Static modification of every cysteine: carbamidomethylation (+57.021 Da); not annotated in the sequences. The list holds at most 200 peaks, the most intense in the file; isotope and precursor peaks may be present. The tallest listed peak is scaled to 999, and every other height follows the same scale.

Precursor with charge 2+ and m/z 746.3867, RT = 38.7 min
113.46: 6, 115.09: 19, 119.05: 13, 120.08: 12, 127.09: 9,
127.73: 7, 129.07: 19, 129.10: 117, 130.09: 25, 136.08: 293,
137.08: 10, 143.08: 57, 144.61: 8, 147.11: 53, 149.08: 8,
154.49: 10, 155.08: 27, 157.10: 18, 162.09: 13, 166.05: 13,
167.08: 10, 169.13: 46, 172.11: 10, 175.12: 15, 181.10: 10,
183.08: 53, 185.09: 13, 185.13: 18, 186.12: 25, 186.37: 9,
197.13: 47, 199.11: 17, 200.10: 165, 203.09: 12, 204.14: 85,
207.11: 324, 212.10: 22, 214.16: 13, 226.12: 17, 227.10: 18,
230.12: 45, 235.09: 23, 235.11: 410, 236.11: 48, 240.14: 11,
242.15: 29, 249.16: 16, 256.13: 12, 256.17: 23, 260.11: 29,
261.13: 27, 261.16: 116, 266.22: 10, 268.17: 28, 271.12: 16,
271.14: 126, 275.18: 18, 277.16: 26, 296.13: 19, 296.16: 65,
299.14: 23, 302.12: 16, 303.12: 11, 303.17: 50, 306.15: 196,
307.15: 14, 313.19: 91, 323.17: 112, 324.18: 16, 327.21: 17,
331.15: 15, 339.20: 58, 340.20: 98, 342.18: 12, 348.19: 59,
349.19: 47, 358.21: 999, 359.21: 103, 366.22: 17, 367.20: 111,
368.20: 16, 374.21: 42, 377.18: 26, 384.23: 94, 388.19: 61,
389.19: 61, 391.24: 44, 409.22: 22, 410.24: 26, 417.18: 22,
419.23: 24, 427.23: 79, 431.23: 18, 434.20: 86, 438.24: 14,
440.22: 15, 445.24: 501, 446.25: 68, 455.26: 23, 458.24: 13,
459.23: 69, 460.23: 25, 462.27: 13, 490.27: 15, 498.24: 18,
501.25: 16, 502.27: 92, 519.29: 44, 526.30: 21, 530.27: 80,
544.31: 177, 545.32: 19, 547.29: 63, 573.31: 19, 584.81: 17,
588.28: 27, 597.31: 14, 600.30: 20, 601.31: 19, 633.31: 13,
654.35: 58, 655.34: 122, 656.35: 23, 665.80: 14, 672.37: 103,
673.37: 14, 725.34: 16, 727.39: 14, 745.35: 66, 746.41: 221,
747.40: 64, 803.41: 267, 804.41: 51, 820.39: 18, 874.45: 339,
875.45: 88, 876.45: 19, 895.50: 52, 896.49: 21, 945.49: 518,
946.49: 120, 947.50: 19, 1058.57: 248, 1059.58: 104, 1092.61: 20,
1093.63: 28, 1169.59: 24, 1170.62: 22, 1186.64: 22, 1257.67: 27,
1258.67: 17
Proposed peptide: YAAQLAAMQVSPGGK
How sure: 99%
Chemical formula: C65H106N18O20S | Calculated mass: 1490.7551 Da | Intensity explained: 74% | From protein: Transcription factor SOX-5 (SOX5, P35711) | Observed mass: 1490.759 Da | Order not fixed by the main ion series: Y1-A2
Interpreted peaks:
147.11,y(1)
204.14,y(2)
261.16,y(3)
358.21,y(4)
445.24,y(5)
544.31,y(6)
672.37,y(7)
803.41,y(8)
874.45,y(9)
945.49,y(10)
1058.57,y(11)
1186.64,y(12)
1257.67,y(13)
235.11,b(2)
306.15,b(3)
434.20,b(4)
547.29,b(5)
129.10,y(1)-H2O
130.09,y(1)-NH3
186.12,y(2)-H2O
340.20,y(4)-H2O
427.23,y(5)-H2O
526.30,y(6)-H2O
654.35,y(7)-H2O
655.34,y(7)-NH3
1169.59,y(12)-NH3
584.81,y(12)-H2O^2+
417.18,b(4)-NH3
530.27,b(5)-NH3
207.11,a(2)
519.29,a(5)
115.09,internal-AA-CO
127.09,internal-PG-CO
143.08,internal-AA
155.08,internal-PG
157.10,internal-SP-CO
167.08,internal-SP-H2O
172.11,internal-AQ-CO
185.09,internal-SP
185.13,internal-LA
200.10,internal-AQ
203.09,internal-AM
212.10,internal-PGG
214.16,internal-QL-CO
242.15,internal-QL
256.17,internal-LAA
260.11,internal-MQ
271.14,internal-AAQ
299.14,internal-SPGG
313.19,internal-AQL
331.15,internal-AMQ
384.23,internal-AAQL
136.08,Y immonium
137.08,Y immonium isotope
236.11,b(2) isotope
307.15,b(3) isotope
359.21,y(4) isotope
446.25,y(5) isotope
545.32,y(6) isotope
656.35,y(7)-NH3 isotope
673.37,y(7) isotope
804.41,y(8) isotope
875.45,y(9) isotope
876.45,y(9) 2nd isotope
946.49,y(10) isotope
947.50,y(10) 2nd isotope
1059.58,y(11) isotope
1258.67,y(13) isotope

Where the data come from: Species: Homo sapiens. Fragmented using HCD.